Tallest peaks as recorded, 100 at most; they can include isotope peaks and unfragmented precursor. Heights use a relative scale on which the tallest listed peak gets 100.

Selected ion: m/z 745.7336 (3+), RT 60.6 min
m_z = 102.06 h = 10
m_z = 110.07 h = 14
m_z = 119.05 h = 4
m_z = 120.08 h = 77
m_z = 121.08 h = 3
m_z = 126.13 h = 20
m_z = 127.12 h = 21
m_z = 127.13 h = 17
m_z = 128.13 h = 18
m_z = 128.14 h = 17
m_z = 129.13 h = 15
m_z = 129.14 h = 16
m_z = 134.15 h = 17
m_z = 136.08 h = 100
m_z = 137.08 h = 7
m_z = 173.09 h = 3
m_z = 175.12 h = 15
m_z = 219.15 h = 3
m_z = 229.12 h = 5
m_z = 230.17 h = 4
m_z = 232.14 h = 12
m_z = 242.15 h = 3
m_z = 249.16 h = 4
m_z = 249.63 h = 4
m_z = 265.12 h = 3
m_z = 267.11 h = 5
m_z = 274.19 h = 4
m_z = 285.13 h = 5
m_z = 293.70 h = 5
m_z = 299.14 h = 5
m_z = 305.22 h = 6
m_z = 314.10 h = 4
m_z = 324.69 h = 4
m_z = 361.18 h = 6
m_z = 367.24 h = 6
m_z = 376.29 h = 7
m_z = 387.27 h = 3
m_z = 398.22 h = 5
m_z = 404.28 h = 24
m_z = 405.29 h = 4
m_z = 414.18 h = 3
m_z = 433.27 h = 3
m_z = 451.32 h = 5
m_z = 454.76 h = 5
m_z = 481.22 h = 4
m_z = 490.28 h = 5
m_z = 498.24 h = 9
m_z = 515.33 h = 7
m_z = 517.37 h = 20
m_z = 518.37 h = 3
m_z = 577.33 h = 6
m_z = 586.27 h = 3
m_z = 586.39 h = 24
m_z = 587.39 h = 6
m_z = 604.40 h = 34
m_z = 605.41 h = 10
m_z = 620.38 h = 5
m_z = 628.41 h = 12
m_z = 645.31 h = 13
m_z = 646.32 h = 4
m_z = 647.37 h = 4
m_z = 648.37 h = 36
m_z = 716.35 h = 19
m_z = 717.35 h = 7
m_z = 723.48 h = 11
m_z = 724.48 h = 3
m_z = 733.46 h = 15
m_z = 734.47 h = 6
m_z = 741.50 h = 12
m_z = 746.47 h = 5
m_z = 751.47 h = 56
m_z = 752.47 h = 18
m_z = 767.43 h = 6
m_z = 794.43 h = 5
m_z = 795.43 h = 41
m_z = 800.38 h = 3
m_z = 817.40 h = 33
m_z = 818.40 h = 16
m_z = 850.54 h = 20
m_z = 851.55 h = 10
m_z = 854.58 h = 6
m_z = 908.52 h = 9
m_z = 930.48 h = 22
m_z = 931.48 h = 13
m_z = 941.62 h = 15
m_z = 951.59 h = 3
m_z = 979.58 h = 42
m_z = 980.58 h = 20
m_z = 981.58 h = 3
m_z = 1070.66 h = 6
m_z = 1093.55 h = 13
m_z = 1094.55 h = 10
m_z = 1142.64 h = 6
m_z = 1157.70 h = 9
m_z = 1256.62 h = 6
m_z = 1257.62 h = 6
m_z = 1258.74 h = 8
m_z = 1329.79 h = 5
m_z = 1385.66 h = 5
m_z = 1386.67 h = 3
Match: [TMTpro]-VISFVEYYLTAFHEGR (high)
Modified residues: a TMTpro tag on the N-terminus
Matched intensity: 77%
Backbone bonds with an ion: 15 of 15
From protein: Oxysterol-binding protein-related protein 10 (Osbpl10, S4R1M9)
Taxon: Mus musculus
Stretches of unproven order: none
Interpreted peaks: 102.06 [E immonium], 110.07 [H immonium], 120.08 [F immonium], 121.08 [F immonium isotope], 126.13 [reporter ion], 127.12 [reporter ion], 127.13 [reporter ion], 128.13 [reporter ion], 128.14 [reporter ion], 129.13 [reporter ion], 129.14 [reporter ion], 134.15 [reporter ion], 136.08 [Y immonium], 137.08 [Y immonium isotope], 173.09 [internal TA], 175.12 [y1], 229.12 [internal VE], 232.14 [y2], 249.63 [y4 2+], 267.11 [internal HE], 285.13 [internal FH], 305.22 [cleaved tag], 361.18 [y3], 376.29 [a1], 404.28 [b1], 405.29 [b1 isotope], 414.18 [internal FHE], 481.22 [y4-NH3], 498.24 [y4], 517.37 [b2], 518.37 [b2 isotope], 586.39 [b3-H2O], 587.39 [b3-H2O isotope], 604.40 [b3], 605.41 [b3 isotope], 645.31 [y5], 646.32 [y5 isotope], 716.35 [y6], 717.35 [y6 isotope], 723.48 [a4], 724.48 [a4 isotope], 733.46 [b4-H2O], 734.47 [b4-H2O isotope], 751.47 [b4], 752.47 [b4 isotope], 817.40 [y7], 818.40 [y7 isotope], 850.54 [b5], 851.55 [b5 isotope], 930.48 [y8], 931.48 [y8 isotope], 951.59 [a6], 979.58 [b6], 980.58 [b6 isotope], 981.58 [b6 2nd isotope], 1093.55 [y9], 1094.55 [y9 isotope], 1142.64 [b7], 1256.62 [y10], 1257.62 [y10 isotope], 1385.66 [y11], 1386.67 [y11 isotope]
Probable second peptide in the scan: [TMTpro]-QSGAFLATSESLILQLVR/3 at m/z 746.44, with 274.19 [y2], 387.27 [y3], 515.33 [y4], 577.33 [b3], 628.41 [y5], 648.37 [b4], 741.50 [y6], 795.43 [b5], 854.58 [y7], 908.52 [b6], 941.62 [y8], 1070.66 [y9], 1157.70 [y10], 1258.74 [y11]

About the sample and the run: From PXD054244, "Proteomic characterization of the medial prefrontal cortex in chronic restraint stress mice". The biological source of the sample is Mus musculus. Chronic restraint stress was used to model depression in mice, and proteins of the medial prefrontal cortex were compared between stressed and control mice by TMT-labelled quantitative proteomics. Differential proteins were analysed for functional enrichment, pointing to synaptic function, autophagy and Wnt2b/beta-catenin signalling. Conditions of this sample: material: medial prefrontal cortex. The enzyme used for digestion was trypsin. Measurements were performed with Orbitrap Fusion Lumos as the instrument.